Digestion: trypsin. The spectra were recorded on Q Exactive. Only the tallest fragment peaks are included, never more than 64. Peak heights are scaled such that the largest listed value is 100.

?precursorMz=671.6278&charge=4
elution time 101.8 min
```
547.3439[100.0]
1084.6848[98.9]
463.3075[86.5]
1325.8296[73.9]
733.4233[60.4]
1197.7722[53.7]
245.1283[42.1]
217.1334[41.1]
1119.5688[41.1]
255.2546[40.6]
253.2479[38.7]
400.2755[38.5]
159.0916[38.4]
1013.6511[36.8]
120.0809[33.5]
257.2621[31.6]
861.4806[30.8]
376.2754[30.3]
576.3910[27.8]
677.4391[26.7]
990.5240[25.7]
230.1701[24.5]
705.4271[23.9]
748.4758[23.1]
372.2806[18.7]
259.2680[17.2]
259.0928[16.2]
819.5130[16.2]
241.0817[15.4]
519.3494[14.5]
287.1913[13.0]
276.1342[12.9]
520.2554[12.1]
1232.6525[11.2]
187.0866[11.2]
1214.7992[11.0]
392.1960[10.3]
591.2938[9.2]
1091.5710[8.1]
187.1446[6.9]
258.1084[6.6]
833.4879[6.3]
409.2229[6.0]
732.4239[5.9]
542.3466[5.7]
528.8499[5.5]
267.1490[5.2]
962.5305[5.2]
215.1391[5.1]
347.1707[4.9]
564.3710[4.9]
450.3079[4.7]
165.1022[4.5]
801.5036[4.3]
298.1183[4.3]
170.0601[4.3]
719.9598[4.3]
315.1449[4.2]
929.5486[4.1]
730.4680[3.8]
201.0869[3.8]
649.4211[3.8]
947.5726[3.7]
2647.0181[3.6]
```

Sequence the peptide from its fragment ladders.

Precursor at m/z 671.6278 and 4+, hence neutral mass 2682.482 Da.

y ions, from the C-terminus, starting at water plus a proton (19.018):
y1 376.2754: +357.2576 = K(+229.16)
y2 463.3075: +87.0321 = S
y3 576.3910: +113.0835 = L/I
y4 677.4391: +101.0481 = T
y5 748.4758: +71.0367 = A
y6 819.5130: +71.0372 = A
y7 947.5726: +128.0596 = Q
Between the last y ion and the whole peptide (MH+): 1735.92 = a gap, left open

Beginning at a proton (1.007), read the b ions from the N-terminus:
b1 287.1913: +286.1840 = G with the terminal +229.16
b2 400.2755: +113.0842 = L/I
b3 547.3439: +147.0684 = F
b4 733.4233: +186.0794 = W
b5 861.4806: +128.0573 = Q
b6 990.5240: +129.0434 = E
b7 1119.5688: +129.0448 = E
b8 1232.6525: +113.0837 = L/I

Between the cleavages of b 1232.6525 and y 947.5726, by the precursor mass: 504.27 = a gap, left open

From these steps alone: [TMT6plex]-GLFWQEEL[504.27]QAATLSK[TMT6plex]. Leu and Ile weigh the same, so both are written L.

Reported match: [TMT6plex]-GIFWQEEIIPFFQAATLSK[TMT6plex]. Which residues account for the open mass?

Gap 504.27 -> IPFF (504.274)
Calculated mass 2682.483 Da; observed 2682.482 Da.

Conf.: near certain, 99%
Assignments: 120.0809 is immonium F, 159.0916 is immonium W, 187.1446 is int. TL-CO, 215.1391 is int. TL, 217.1334 is int. PF-CO, 230.1701 is cleaved tag, 241.0817 is int. EE-H2O, 245.1283 is int. PF, 258.1084 is int. QE, 259.0928 is int. EE, 276.1342 is int. FQ, 287.1913 is b1+, 315.1449 is int. WQ, 347.1707 is int. FQA, 372.2806 is a2+, 376.2754 is y1+, 392.1960 is int. PFF, 400.2755 is b2+, 463.3075 is y2+, 519.3494 is a3+, 520.2554 is int. PFFQ, 547.3439 is b3+, 576.3910 is y3+, 591.2938 is int. PFFQA, 677.4391 is y4+, 705.4271 is a4+, 730.4680 is y5-H2O+, 733.4233 is b4+, 748.4758 is y5+, 801.5036 is y6-H2O+, 819.5130 is y6+, 833.4879 is a5+, 861.4806 is b5+, 947.5726 is y7+, 962.5305 is a6+, 990.5240 is b6+, 1091.5710 is a7+, 1119.5688 is b7+, 1232.6525 is b8+
Probably mixed in: [TMT6plex]-K[TMT6plex]GAALNAIQIAEMLL/3 at m/z 672.08, with 1013.6511 is b6+, 1084.6848 is b7+, 1197.7722 is b8+, 1325.8296 is b9+